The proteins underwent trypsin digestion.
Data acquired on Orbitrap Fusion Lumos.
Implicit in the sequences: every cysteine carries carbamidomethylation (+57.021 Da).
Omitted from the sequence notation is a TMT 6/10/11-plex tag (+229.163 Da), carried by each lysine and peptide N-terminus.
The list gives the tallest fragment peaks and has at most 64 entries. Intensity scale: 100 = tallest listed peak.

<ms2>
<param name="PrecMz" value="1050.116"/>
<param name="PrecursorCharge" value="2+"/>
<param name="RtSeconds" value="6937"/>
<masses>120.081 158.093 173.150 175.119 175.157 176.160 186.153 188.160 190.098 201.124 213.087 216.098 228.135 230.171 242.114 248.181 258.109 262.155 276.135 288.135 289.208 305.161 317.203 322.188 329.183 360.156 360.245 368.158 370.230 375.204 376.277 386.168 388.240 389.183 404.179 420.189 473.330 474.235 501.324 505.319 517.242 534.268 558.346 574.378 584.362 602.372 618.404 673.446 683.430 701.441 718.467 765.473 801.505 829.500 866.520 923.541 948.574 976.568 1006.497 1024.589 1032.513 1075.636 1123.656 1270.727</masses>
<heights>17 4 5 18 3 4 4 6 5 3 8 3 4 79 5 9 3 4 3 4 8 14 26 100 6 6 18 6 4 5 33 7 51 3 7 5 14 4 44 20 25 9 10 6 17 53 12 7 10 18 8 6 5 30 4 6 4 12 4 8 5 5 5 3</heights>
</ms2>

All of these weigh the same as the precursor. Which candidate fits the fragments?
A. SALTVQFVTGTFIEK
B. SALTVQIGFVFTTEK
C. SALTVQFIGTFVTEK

Answer A: SALTVQFVTGTFIEK. b and y ions that find a matching peak: 17 for A, 9 for B and 11 for C.

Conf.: 99%
Matched peaks: 120.081 [Imm-F]; 201.124 [int TV]; 228.135 [int VQ]; 230.171 [tag ion]; 276.135 [int QF]; 289.208 [a(1)]; 317.203 [b(1)]; 329.183 [int TVQ]; 360.245 [a(2)]; 370.230 [b(2)-H2O]; 375.204 [int VQF]; 376.277 [y(1)]; 388.240 [b(2)]; 473.330 [a(3)]; 501.324 [b(3)]; 505.319 [y(2)]; 574.378 [a(4)]; 584.362 [b(4)-H2O]; 602.372 [b(4)]; 618.404 [y(3)]; 673.446 [a(5)]; 683.430 [b(5)-H2O]; 701.441 [b(5)]; 765.473 [y(4)]; 801.505 [a(6)]; 829.500 [b(6)]; 866.520 [y(5)]; 923.541 [y(6)]; 948.574 [a(7)]; 976.568 [b(7)]; 1024.589 [y(7)]; 1075.636 [b(8)]; 1123.656 [y(8)]; 1270.727 [y(9)]